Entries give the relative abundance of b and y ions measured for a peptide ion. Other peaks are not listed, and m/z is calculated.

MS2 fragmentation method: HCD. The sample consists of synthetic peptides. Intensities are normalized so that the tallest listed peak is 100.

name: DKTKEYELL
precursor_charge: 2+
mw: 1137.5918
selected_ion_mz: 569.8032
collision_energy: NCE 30
peakList:
- [132.102, 100, "y1"]
- [244.129, 27, "b2"]
- [245.186, 63, "y2"]
- [345.177, 11, "b3"]
- [383.193, 5, "b6++"]
- [447.714, 35, "b7++"]
- [473.272, 8, "b4"]
- [504.256, 79, "b8++"]
- [512.290, 19, "y8++"]
- [602.314, 13, "b5"]
- [765.378, 20, "b6"]
- [794.429, 8, "y6"]
- [894.420, 77, "b7"]
- [1007.504, 48, "b8"]

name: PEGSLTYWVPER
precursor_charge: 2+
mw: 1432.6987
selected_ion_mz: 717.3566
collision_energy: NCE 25
peakList:
- [175.119, 10, "y1"]
- [227.103, 50, "b2"]
- [284.124, 22, "b3"]
- [304.162, 2, "y2"]
- [371.156, 24, "b4"]
- [401.214, 100, "y3"]
- [484.240, 19, "b5"]
- [500.283, 39, "y4"]
- [585.288, 16, "b6"]
- [668.830, 2, "y11++"]
- [686.362, 55, "y5"]
- [748.351, 13, "b7"]
- [849.425, 59, "y6"]
- [934.430, 14, "b8"]
- [950.473, 79, "y7"]
- [1033.499, 28, "b9"]
- [1063.557, 27, "y8"]
- [1150.589, 12, "y9"]
- [1207.611, 88, "y10"]
- [1259.594, 2, "b11"]
- [1336.653, 28, "y11"]

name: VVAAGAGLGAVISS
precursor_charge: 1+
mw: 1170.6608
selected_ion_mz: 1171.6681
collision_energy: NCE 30
peakList:
- [106.050, 7, "y1"]
- [199.144, 6, "b2"]
- [270.181, 28, "b3"]
- [341.218, 42, "b4"]
- [398.240, 63, "b5"]
- [469.277, 65, "b6"]
- [526.298, 93, "b7"]
- [639.382, 52, "b8"]
- [696.404, 75, "b9"]
- [767.441, 100, "b10"]
- [866.509, 38, "b11"]

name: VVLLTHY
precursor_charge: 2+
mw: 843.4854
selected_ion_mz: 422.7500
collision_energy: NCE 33
peakList:
- [182.081, 9, "y1"]
- [199.144, 39, "b2"]
- [312.228, 2, "b3"]
- [319.140, 100, "y2"]
- [420.188, 55, "y3"]
- [533.272, 27, "y4"]
- [646.356, 56, "y5"]
- [745.424, 12, "y6"]

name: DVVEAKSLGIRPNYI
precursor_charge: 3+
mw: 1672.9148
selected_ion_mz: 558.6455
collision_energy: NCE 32
peakList:
- [132.102, 56, "y1"]
- [215.103, 100, "b2"]
- [295.165, 12, "y2"]
- [314.171, 20, "b3"]
- [443.214, 11, "b4"]
- [473.279, 1, "y8++"]
- [506.261, 13, "y4"]
- [514.251, 7, "b5"]
- [580.843, 25, "y10++"]
- [584.838, 8, "b11++"]
- [616.362, 42, "y11++"]
- [633.364, 4, "b12++"]
- [662.362, 17, "y5"]
- [680.883, 27, "y12++"]
- [690.386, 61, "b13++"]
- [729.378, 8, "b7"]
- [730.417, 94, "y13++"]
- [771.917, 17, "b14++"]
- [775.446, 8, "y6"]
- [832.468, 51, "y7"]
- [945.552, 19, "y8"]
- [1032.584, 46, "y9"]
- [1160.679, 5, "y10"]
- [1231.716, 6, "y11"]

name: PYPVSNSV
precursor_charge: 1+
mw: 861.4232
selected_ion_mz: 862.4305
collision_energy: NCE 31
peakList:
- [205.118, 6, "y2"]
- [261.123, 54, "b2"]
- [319.161, 2, "y3"]
- [358.176, 26, "b3"]
- [406.193, 10, "y4"]
- [457.245, 23, "b4"]
- [505.262, 2, "y5"]
- [544.277, 8, "b5"]
- [602.314, 100, "y6"]
- [658.320, 4, "b6"]
- [745.352, 4, "b7"]
- [765.378, 12, "y7"]